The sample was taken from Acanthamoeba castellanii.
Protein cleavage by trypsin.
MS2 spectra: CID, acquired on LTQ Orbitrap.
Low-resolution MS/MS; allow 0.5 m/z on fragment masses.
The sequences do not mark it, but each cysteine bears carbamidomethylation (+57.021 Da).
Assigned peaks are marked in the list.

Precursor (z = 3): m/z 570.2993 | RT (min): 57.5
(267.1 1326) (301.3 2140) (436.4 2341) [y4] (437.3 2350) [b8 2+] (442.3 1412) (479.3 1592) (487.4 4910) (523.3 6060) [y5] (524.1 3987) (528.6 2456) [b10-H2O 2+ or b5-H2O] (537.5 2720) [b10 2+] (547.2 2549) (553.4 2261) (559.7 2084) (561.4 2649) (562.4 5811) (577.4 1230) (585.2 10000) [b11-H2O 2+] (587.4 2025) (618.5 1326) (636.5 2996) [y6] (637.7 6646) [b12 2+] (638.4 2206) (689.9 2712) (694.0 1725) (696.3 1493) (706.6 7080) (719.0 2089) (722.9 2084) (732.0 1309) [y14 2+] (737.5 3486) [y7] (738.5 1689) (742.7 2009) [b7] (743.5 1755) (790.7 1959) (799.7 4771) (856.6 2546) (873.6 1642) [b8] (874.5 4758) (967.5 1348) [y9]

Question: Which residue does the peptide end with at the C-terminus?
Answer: K, that is, lysine.

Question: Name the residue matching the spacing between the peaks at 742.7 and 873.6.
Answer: Spacing 130.9 -> methionine (M), residue mass 131.0.

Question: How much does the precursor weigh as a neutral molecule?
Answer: It is 1707.876 Da, since (m/z − 1.00728) × 3 gives that value.

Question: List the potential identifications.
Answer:
  VFALDPVMVTISSDSK	near certain